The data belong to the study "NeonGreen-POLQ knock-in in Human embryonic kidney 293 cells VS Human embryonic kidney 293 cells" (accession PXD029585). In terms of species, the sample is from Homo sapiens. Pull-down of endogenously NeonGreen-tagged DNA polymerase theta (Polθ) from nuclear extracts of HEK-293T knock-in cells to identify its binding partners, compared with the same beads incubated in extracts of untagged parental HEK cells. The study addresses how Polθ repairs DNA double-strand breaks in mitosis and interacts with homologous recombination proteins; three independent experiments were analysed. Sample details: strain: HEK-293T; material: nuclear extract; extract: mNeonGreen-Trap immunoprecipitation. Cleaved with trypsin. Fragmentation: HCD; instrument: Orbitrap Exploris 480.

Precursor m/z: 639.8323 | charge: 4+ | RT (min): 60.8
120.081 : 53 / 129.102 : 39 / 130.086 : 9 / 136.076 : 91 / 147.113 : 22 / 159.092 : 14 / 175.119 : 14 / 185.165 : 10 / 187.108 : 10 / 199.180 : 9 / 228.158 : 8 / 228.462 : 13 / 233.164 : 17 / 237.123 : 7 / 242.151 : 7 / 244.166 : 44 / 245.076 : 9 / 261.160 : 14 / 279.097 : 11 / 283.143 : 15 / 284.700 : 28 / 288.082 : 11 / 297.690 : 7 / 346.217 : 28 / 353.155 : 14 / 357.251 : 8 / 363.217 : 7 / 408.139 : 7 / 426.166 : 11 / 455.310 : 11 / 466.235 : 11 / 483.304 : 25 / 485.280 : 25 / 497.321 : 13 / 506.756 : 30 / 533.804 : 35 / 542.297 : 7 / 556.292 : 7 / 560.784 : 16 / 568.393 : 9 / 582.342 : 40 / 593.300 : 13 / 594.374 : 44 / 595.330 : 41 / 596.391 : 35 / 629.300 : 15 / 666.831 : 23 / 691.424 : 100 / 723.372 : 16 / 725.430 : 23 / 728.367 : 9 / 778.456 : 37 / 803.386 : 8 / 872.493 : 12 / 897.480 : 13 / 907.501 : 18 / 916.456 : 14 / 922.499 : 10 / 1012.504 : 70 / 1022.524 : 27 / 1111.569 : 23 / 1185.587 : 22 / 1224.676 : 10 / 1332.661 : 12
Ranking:
* LGRGVLEGDDVLFYDESPPPRPK [99%]
Modified residues: none
Calculated monoisotopic mass: 2555.3020 Da
Taxon: Homo sapiens
Precursor neutral mass: 2555.300 Da
Order not shown by the fragments: L1-V5, G8-D9, P20-R21
Fragment matches:
120.081  immonium F
129.102  y1-H2O+
130.086  y1-NH3+
136.076  immonium Y
147.113  y1+
233.164  internal LF-CO
242.151  b5++
244.166  y2+
245.076  internal DE
261.160  internal LF
279.097  internal YD
288.082  internal GDD
297.690  y5++
346.217  y6++
363.217  b7++
408.139  internal YDE
426.166  internal FYD
455.310  a5+
483.304  b5+
497.321  y4+
506.756  b10++
556.292  b11++
568.393  a6+
593.300  y10++
594.374  y5+
596.391  b6+
666.831  y11++
691.424  y6+
723.372  y12++
725.430  b7+
778.456  y7+
897.480  b9+
907.501  y8+
916.456  y16++
1012.504  b10+
1022.524  y9+
1111.569  b11+
1185.587  y10+
1224.676  b12+
1332.661  y11+